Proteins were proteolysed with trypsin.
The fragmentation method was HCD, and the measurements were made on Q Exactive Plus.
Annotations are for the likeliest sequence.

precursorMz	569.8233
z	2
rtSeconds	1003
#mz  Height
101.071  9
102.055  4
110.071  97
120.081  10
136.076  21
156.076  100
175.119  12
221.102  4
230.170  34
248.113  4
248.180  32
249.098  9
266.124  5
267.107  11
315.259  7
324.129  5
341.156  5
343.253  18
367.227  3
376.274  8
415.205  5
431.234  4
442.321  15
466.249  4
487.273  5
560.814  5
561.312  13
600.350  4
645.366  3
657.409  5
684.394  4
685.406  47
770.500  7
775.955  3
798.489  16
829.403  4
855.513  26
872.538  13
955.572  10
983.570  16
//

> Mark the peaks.
156.076  y1+
341.156  y3+
343.253  b1+
442.321  b2+
685.406  b4+
798.489  b5+
855.513  b6+
983.570  b7+
266.124  y2-H2O+
267.107  y2-NH3+
324.129  y3-NH3+
315.259  a1+
657.409  a4+
770.500  a5+
955.572  a7+
560.814  prec-H2O++
561.312  prec-NH3++
101.071  imm. Q
102.055  imm. E
110.071  imm. H
230.170  tag ion

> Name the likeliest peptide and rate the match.
[TMT6plex]-LVENLGQH
Reliability: high, 99%

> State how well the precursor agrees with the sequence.
The calculated value is m/z 569.8245, and the resulting error is -2.2 ppm.

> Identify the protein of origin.
Class II aldolase (EKJ_09120, A0A3T1CGF5), residues 160 to 167 (other genes whose proteins hold it: 1).